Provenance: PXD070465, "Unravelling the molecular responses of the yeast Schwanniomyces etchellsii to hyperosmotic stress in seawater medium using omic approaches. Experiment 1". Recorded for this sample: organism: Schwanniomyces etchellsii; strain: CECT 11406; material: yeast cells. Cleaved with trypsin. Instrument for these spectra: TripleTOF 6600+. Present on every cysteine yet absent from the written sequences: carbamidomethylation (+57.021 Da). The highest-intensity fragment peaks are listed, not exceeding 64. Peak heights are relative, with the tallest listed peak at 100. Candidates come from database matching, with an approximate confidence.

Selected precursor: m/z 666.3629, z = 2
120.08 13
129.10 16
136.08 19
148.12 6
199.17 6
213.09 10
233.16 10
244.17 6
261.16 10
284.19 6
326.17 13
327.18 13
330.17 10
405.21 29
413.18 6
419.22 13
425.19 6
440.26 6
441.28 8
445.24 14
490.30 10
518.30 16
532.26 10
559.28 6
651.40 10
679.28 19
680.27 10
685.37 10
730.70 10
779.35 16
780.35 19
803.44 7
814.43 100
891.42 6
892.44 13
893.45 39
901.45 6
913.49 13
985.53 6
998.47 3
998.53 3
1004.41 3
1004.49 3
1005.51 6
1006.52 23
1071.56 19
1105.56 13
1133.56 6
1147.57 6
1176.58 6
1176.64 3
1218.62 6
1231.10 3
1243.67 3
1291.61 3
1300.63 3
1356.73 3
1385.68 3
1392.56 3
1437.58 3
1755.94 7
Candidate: IFSAVPDGDLAVK (probable, 90%)
Modifications: none
Elemental formula: C61H98N14O19
Calculated mass: 1330.7133 Da
Intensity explained: 39%
Bond coverage: 4 of 12
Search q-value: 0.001
Neutral mass: 1330.711 Da
Residues the ladder does not order: S3-A4, P6-K13
Fragment matches: 814.43 (y8), 405.21 (int FSAV), 1071.56 (y11), 129.10 (y1-H2O), 518.30 (b5), 120.08 (Imm-F), 419.22 (b4), 913.49 (y9), 233.16 (a2), 261.16 (b2), 330.17 (b3-H2O), 490.30 (a5), 1218.62 (y12)